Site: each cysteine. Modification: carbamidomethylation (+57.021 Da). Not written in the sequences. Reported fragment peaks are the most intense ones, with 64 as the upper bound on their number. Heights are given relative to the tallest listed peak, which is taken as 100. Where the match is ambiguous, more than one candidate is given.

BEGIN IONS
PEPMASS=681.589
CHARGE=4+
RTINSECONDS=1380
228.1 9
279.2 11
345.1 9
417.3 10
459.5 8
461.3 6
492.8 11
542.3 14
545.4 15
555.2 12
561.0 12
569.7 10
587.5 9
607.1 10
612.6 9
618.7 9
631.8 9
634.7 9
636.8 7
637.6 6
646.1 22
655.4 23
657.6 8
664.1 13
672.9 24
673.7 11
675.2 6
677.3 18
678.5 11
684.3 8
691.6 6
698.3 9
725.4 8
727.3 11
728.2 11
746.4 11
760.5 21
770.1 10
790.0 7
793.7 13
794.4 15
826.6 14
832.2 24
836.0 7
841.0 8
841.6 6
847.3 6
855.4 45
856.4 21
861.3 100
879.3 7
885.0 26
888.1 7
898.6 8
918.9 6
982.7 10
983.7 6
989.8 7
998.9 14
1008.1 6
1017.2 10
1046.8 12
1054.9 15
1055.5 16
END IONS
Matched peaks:
| m/z | ion |
|---|---|
| 417.3 | y3 +LER |
| 545.4 | y4 +Q |
| 760.5 | y6 +SQ |
| 841.0 | y13++ |
| 898.6 | y14++ +D |
| 998.9 | y16++ +AE |
| 1055.5 | y17++ +L |
| 861.3 | y22+++ |
| 885.0 | y23+++ +A |
| 345.1 | b4 |
| 725.4 | b14++ |
| 790.0 | b15++ +E |
| 982.7 | b18++ +QEQ |
| 727.3 | b20+++ +SQ |
| 655.4 | y5-H2O or b18+++ |
| 770.1 | b21+++ or y19+++ |
| 855.4 | y22-H2O+++ or y22-NH3+++ |
| 677.3 | parent-H2O++++ |
Leading candidate: AASDAAKLAEDLRHEQEQSQQLER
Confidence: 0.99
Mods: none
Bonds covered: 12 of 23
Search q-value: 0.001
From protein: Myosin-2 (myo-2, P12845)
Species: Caenorhabditis elegans
Stretches of unproven order: S3-D4, A5-K7, A9-E10, L12-H14, Q16-Q18, S19-Q20, L22-R24

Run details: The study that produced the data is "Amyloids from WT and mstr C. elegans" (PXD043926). Species of origin: Caenorhabditis elegans. The study profiles the amyloid proteome of Caenorhabditis elegans, comparing wild-type (N2) worms with an mstr strain. Amyloids were enriched from young adult worms and analysed by bottom-up proteomics. Young adult worms homogenized in NP-40 lysis buffer, Benzonase-treated; insoluble pellet washed, amyloids recovered in water washes and salted out with 200 mM NaCl; trypsin and chymotrypsin digestion; Orbitrap Fusion Lumos LC-MS/MS. Recorded for this sample: strain: N2; genotype: wild type; material: whole worms; time: young adult; extract: amyloid enrichment (water-recovered, NaCl-precipitated insoluble fraction). Enzyme used for proteolysis: trypsin. Fragmentation: HCD; instrument: Orbitrap Fusion Lumos. Fragments were measured at unit resolution, so match them within 0.5 m/z.